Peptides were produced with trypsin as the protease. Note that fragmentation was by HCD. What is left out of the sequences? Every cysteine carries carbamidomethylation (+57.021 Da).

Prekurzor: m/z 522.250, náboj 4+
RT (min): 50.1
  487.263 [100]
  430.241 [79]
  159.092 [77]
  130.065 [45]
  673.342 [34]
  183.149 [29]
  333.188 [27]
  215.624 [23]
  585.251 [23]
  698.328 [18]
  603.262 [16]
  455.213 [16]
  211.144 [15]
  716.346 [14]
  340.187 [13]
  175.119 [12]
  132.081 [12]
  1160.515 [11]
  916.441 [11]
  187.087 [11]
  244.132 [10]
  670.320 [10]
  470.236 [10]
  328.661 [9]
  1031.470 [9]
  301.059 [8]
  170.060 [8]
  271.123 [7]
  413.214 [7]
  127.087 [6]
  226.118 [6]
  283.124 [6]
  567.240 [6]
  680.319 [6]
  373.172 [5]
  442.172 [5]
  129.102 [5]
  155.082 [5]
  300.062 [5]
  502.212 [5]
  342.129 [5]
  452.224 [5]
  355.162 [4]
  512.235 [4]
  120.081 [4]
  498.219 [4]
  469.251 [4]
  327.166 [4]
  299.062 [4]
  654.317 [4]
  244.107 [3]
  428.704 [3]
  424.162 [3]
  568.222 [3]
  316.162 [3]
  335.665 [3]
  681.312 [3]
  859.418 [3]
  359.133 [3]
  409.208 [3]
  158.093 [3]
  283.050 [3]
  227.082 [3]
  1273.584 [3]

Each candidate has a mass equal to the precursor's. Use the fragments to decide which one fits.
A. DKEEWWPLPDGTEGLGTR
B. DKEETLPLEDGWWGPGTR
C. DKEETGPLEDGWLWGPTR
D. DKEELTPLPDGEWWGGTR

Answer: B
How many b and y ions does each candidate match? 6 for A, 16 for B, 8 for C and 9 for D.

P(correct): 0.99
Labelled peaks: 487.263 -> y5, 430.241 -> y4, 159.092 -> Imm-W, 673.342 -> y6, 183.149 -> internal-LP-CO, 333.188 -> y3, 215.624 -> y4++, 585.251 -> b5-H2O, 603.262 -> b5, 455.213 -> internal-PLED, 211.144 -> internal-LP, 716.346 -> b6, 340.187 -> internal-PLE, 175.119 -> y1, 1160.515 -> y10, 916.441 -> y8, 187.087 -> b3++, 244.132 -> b2, 470.236 -> y5-NH3, 328.661 -> y6-NH3++, 1031.470 -> y9, 413.214 -> y4-NH3, 127.087 -> internal-GP-CO, 226.118 -> b2-H2O, 373.172 -> b3, 155.082 -> internal-GP, 502.212 -> b4, 355.162 -> b3-H2O, 512.235 -> internal-PLEDG, 469.251 -> y5-H2O, 244.107 -> internal-GW, 316.162 -> y3-NH3, 859.418 -> y7, 359.133 -> internal-DGW, 158.093 -> y1-NH3